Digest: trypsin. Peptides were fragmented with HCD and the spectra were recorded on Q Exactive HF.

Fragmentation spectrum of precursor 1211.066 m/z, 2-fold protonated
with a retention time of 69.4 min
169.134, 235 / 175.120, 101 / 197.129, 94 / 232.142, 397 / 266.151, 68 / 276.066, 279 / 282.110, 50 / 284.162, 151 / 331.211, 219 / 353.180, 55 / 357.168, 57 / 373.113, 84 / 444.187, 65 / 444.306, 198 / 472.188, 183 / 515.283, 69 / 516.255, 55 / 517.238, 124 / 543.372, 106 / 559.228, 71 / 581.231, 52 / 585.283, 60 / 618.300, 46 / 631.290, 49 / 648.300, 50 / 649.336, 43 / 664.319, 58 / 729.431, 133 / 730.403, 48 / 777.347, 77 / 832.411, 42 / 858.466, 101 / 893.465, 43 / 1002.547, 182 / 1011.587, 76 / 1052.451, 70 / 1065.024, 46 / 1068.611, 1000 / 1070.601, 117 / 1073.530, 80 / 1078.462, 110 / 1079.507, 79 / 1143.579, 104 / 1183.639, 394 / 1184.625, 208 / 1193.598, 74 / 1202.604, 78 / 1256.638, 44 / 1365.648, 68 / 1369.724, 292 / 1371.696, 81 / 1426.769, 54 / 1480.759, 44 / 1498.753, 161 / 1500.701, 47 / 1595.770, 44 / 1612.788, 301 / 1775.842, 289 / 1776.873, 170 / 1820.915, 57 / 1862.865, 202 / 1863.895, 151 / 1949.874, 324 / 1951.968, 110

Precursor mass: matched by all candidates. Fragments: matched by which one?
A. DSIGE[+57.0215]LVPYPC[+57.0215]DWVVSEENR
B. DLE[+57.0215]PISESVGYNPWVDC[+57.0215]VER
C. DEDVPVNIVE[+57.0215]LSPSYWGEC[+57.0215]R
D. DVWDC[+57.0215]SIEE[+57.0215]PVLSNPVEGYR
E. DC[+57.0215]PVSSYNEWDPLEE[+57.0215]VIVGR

E
The b and y ion matches total 5 for A, 2 for B, 1 for C, 1 for D and 18 for E.

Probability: 90%
Peak labels: 175.12 (y1+), 232.14 (y2+), 331.21 (y3+), 543.37 (y5+), 729.43 (y6+), 858.47 (y7+), 1068.61 (y9+), 1183.64 (y10+), 1369.72 (y11+), 1498.75 (y12+), 1612.79 (y13+), 1775.84 (y14+), 1862.87 (y15+), 1073.53 (y18++), 276.07 (b2+), 373.11 (b3+), 472.19 (b4+), 559.23 (b5+), 1480.76 (y12-H2O+), 1595.77 (y13-NH3+), 1065.02 (y18-NH3++), 169.13 (int. PV-CO), 197.13 (int. PV), 266.15 (int. PVS-H2O), 284.16 (int. PVS), 648.30 (int. PVSSYN)